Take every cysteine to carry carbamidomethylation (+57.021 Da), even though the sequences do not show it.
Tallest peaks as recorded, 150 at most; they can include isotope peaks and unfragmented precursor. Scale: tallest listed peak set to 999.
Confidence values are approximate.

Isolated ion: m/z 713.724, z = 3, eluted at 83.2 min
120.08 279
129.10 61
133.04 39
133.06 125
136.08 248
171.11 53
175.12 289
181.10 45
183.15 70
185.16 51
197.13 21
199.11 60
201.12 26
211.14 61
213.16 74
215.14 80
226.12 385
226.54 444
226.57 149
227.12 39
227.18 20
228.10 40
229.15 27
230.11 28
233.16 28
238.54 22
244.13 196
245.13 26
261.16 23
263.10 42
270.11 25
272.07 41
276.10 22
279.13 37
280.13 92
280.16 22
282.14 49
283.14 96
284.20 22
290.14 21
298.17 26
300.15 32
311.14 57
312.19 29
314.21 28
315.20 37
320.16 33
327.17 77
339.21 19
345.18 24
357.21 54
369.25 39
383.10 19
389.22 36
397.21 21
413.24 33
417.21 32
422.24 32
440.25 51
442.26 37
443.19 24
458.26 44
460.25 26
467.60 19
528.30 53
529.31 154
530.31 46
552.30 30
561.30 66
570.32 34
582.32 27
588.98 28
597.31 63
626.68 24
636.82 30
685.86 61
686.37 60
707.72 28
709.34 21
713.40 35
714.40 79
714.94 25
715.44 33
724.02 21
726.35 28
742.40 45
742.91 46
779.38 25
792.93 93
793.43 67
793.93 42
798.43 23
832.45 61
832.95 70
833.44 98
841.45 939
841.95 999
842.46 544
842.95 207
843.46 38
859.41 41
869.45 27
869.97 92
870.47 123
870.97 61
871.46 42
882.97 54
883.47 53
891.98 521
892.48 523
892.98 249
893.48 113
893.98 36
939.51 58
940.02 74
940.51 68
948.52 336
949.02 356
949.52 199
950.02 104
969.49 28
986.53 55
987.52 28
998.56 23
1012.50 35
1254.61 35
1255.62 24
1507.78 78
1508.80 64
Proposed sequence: GSVLTPTLVEIFREHGIDR - 99%
Elemental formula: C95H155N27O29
Matched intensity: 67%
Backbone bonds with an ion: 11 of 18
Species: Fervidobacterium pennivorans
Matched peaks:
120.08: imm. F
171.11: int GI
175.12: y_1
181.10: int TP-18
185.16: int VL-28
197.13: int LT-18
199.11: int TP
213.16: int VL
215.14: int LT
226.12: b_3-18
227.12: b_3-18+i
244.13: b_3
245.13: b_3+i
282.14: int TPT-18
290.14: y_2
300.15: int TPT
312.19: int LTP
314.21: int VLT
339.21: b_4-18
357.21: b_4
413.24: int LTPT
440.25: b_5-18
458.26: b_5
460.25: y_4
597.31: y_5
685.86: y_11^2
707.72: parent-18^3
726.35: y_6
742.40: y_12^2
792.93: y_13^2
793.43: y_13^2+i
793.93: y_13^2+2i
832.45: y_14-18^2
832.95: y_14-17^2
833.44: y_14-17^2+i
841.45: y_14^2
841.95: y_14^2+i
842.46: y_14^2+2i
842.95: y_14^2+3i
882.97: y_15-18^2
883.47: y_15-18^2+i
891.98: y_15^2
892.48: y_15^2+i
892.98: y_15^2+2i
893.48: y_15^2+3i
939.51: y_16-18^2
940.02: y_16-17^2
940.51: y_16-17^2+i
948.52: y_16^2
949.02: y_16^2+i
949.52: y_16^2+2i
950.02: y_16^2+3i
1012.50: y_8-17
1254.61: y_10-17
1255.62: y_10-17+i

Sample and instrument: The sample under study is from Fervidobacterium pennivorans DSM 9078. Conditions of this sample: strain: DSM 9078; genome: CP003260. The peptides come from proteins digested with trypsin. Which instrument? Orbitrap Exploris 480.